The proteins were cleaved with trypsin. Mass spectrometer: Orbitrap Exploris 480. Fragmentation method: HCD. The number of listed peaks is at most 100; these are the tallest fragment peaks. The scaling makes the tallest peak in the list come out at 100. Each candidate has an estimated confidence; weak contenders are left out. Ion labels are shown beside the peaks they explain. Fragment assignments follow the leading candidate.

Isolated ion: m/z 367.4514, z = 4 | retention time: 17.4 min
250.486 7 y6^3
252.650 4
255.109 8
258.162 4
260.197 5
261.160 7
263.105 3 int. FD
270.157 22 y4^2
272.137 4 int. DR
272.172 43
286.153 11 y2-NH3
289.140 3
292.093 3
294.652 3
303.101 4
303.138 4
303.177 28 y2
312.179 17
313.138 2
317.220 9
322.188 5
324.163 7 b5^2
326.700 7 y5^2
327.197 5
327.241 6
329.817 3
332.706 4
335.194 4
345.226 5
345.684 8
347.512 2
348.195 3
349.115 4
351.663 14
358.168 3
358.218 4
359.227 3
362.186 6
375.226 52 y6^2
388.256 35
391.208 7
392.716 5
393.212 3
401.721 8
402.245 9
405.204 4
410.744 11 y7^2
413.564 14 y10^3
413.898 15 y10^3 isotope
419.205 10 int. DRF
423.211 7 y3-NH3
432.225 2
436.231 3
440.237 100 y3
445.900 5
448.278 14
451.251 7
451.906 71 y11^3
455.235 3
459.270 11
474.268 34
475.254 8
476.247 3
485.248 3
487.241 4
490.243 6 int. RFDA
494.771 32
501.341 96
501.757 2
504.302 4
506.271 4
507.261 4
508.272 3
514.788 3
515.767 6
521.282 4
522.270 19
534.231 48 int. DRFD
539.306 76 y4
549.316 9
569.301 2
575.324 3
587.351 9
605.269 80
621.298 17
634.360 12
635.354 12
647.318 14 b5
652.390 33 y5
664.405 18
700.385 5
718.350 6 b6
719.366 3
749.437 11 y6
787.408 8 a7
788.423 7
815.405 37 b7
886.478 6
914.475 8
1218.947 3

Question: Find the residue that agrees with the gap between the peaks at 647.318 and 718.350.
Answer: Measured gap 71.032 versus residue mass 71.037: a match to alanine (A).

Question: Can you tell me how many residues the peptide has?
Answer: Residues: 12.

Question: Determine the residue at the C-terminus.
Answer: Arginine, symbol R.

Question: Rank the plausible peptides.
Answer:
1. LDRFDAPLVHQR (confidence 99%)